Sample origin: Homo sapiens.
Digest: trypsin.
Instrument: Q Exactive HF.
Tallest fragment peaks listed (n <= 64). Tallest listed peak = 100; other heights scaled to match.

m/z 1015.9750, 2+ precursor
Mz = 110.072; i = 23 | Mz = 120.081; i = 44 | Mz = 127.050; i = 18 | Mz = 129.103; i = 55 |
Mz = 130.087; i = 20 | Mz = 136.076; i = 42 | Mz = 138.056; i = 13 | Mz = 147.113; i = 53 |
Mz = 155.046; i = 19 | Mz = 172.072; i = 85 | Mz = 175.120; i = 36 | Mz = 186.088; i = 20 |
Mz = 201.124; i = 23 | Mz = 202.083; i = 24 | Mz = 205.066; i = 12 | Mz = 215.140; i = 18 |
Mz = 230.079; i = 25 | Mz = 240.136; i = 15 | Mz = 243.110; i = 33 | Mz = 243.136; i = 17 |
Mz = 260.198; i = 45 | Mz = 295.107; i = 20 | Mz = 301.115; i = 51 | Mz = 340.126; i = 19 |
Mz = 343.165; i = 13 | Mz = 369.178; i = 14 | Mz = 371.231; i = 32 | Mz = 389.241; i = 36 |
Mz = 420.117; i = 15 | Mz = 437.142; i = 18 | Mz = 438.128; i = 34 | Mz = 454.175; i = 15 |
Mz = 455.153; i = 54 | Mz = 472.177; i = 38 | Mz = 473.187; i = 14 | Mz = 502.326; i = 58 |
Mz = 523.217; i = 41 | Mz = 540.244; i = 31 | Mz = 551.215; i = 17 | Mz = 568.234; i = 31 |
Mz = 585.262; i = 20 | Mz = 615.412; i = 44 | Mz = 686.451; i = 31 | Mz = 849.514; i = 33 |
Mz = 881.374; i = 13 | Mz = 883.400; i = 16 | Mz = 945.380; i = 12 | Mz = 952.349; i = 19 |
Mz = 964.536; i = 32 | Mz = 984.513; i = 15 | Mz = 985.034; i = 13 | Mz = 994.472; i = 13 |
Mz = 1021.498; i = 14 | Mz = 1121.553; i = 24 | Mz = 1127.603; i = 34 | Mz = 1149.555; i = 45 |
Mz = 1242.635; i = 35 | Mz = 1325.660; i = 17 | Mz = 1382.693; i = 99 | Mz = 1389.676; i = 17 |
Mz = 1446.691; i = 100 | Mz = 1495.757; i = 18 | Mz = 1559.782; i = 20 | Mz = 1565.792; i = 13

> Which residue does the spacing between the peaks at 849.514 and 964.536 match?
Here the gap is 115.022, a match for aspartate (D) with its residue mass of 115.027.

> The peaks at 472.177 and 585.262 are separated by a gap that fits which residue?
The peaks are 113.085 apart, matching leucine or isoleucine (L/I) with residue mass 113.084.

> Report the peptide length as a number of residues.
18 residues.

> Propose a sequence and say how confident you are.
GNANDIGM(+15.99)DYDYALLELK
How sure: confident, 99%

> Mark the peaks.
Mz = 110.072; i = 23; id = ? | Mz = 120.081; i = 44; id = ? | Mz = 127.050; i = 18; id = ? | Mz = 129.103; i = 55; id = y1-H2O |
Mz = 130.087; i = 20; id = y1-NH3 | Mz = 136.076; i = 42; id = immonium Y | Mz = 138.056; i = 13; id = ? | Mz = 147.113; i = 53; id = y1 |
Mz = 155.046; i = 19; id = b2-NH3 | Mz = 172.072; i = 85; id = b2 | Mz = 175.120; i = 36; id = ? | Mz = 186.088; i = 20; id = int NA |
Mz = 201.124; i = 23; id = ? | Mz = 202.083; i = 24; id = int ND-CO | Mz = 205.066; i = 12; id = int GM(+15.99) | Mz = 215.140; i = 18; id = int LE-CO |
Mz = 230.079; i = 25; id = int ND | Mz = 240.136; i = 15; id = ? | Mz = 243.110; i = 33; id = b3 | Mz = 243.136; i = 17; id = int LE |
Mz = 260.198; i = 45; id = y2 | Mz = 295.107; i = 20; id = ? | Mz = 301.115; i = 51; id = int AND | Mz = 340.126; i = 19; id = b4-NH3 |
Mz = 343.165; i = 13; id = int NDI | Mz = 369.178; i = 14; id = ? | Mz = 371.231; i = 32; id = y3-H2O | Mz = 389.241; i = 36; id = y3 |
Mz = 420.117; i = 15; id = ? | Mz = 437.142; i = 18; id = ? | Mz = 438.128; i = 34; id = ? | Mz = 454.175; i = 15; id = b5-H2O |
Mz = 455.153; i = 54; id = b5-NH3 | Mz = 472.177; i = 38; id = b5 | Mz = 473.187; i = 14; id = ? | Mz = 502.326; i = 58; id = y4 |
Mz = 523.217; i = 41; id = ? | Mz = 540.244; i = 31; id = ? | Mz = 551.215; i = 17; id = ? | Mz = 568.234; i = 31; id = b6-NH3 |
Mz = 585.262; i = 20; id = b6 | Mz = 615.412; i = 44; id = y5 | Mz = 686.451; i = 31; id = y6 | Mz = 849.514; i = 33; id = y7 |
Mz = 881.374; i = 13; id = ? | Mz = 883.400; i = 16; id = ? | Mz = 945.380; i = 12; id = ? | Mz = 952.349; i = 19; id = ? |
Mz = 964.536; i = 32; id = y8 | Mz = 984.513; i = 15; id = ? | Mz = 985.034; i = 13; id = ? | Mz = 994.472; i = 13; id = ? |
Mz = 1021.498; i = 14; id = ? | Mz = 1121.553; i = 24; id = ? | Mz = 1127.603; i = 34; id = y9 | Mz = 1149.555; i = 45; id = ? |
Mz = 1242.635; i = 35; id = y10 | Mz = 1325.660; i = 17; id = ? | Mz = 1382.693; i = 99; id = y12-CH4SO | Mz = 1389.676; i = 17; id = y11 |
Mz = 1446.691; i = 100; id = y12 | Mz = 1495.757; i = 18; id = ? | Mz = 1559.782; i = 20; id = y13 | Mz = 1565.792; i = 13; id = ?

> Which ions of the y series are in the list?
y1, y2, y3, y4, y5, y6, y7, y8, y9, y10, y11, y12 and y13.

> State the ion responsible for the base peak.
That's y12 at m/z 1446.691, in other words the last 12 residues (GMDYDYALLELK), charge 1+.

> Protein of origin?
Serine protease 23 (PRSS23, O95084), residues 236 to 253.

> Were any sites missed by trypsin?
No missed cleavages.